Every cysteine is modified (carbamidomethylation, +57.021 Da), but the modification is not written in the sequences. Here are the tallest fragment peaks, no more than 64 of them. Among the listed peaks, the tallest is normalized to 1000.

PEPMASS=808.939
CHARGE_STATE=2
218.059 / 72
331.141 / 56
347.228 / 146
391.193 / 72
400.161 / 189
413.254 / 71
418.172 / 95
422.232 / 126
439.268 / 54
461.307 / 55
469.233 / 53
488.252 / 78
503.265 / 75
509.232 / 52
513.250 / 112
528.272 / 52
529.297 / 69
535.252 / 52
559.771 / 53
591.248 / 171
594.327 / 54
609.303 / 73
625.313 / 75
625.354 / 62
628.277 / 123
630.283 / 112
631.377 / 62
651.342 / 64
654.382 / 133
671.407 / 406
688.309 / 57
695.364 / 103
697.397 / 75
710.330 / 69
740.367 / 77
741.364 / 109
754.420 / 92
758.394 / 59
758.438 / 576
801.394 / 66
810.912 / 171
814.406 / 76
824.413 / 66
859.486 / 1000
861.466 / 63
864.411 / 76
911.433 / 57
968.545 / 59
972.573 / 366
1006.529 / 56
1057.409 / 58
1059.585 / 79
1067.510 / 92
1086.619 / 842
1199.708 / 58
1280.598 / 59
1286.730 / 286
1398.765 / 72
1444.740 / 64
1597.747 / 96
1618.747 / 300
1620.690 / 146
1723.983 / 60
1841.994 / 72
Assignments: b(2) (218.059), b(3) (331.141), y(3) (347.228), b(4)-18 (400.161), b(4) (418.172), b(5)-18 (513.250), b(6)-17 (628.277), y(6)-17 (654.382), y(6) (671.407), b(7)-18 (740.367), b(7)-17 (741.364), b(7) (758.394), y(7) (758.438), y(8) (859.486), y(9) (972.573), y(10) (1086.619), y(11) (1199.708), y(12) (1286.730)
Possible identities:
#1 GCLSLNLTSPNISLK [99%]
Mods: only the fixed ones; Molecular formula: C69H121N19O23S; Explained intensity: 56%; Cleavages seen: 9 of 14; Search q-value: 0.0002; Organism: Mus musculus; Observed mass: 1615.863 Da; Stretches of unproven order: G1-C2, P10-I12, S13-K15

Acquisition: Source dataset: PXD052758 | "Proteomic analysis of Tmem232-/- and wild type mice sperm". The sample originates from Mus musculus. The sample: material: sperm from caudal epididymis; time: 8 weeks old; multiplexed genotypes: Tmem232 knockout and wild type. Protease used: trypsin. Instrument of acquisition: timsTOF Pro. Note that fragments of known charge are reported as if singly charged.